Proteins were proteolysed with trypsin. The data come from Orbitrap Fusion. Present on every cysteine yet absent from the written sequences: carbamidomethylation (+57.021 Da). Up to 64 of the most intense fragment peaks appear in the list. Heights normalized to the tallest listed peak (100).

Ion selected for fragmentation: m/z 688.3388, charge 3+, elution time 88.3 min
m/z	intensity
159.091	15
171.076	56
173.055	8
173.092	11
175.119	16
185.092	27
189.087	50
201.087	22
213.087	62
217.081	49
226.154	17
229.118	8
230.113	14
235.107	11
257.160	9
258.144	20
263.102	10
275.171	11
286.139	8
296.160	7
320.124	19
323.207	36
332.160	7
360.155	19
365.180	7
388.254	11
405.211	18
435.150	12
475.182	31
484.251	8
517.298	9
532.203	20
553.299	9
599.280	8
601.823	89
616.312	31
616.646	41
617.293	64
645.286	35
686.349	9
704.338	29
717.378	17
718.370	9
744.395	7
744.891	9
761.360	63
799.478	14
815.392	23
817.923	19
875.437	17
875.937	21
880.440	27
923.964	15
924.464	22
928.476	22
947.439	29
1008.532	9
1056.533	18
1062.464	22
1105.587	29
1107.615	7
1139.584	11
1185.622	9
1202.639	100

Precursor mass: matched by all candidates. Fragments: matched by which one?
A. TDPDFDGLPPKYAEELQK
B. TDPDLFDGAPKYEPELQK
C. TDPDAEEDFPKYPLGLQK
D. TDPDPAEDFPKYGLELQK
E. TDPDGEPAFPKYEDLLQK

Answer: A

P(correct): 0.99
Marked peaks: 1202.639 y10, 601.823 y10²⁺, 189.087 a2, 217.081 b2, 616.646 y16³⁺ 13C, 323.207 int PPK, 645.286 int PDFDGL, 616.312 y16³⁺, 475.182 int DPDF, 1105.587 y9, 880.440 y7, 924.464 y16²⁺ 13C, 875.937 y15²⁺ 13C, 532.203 int PDFDG, 258.144 y2-NH3, 320.124 int FDG, 360.155 int PDF, 817.923 y14²⁺, 717.378 y6, 875.437 y15²⁺, 923.964 y16²⁺, 435.150 int DFDG, 388.254 y3, 275.171 y2, 1008.532 y8, 1185.622 y10-NH3, 257.160 y2-H2O, 686.349 int PPKYAE, 744.891 y13²⁺ 13C, 553.299 y9²⁺, 517.298 y4, 286.139 a3, 744.395 y13²⁺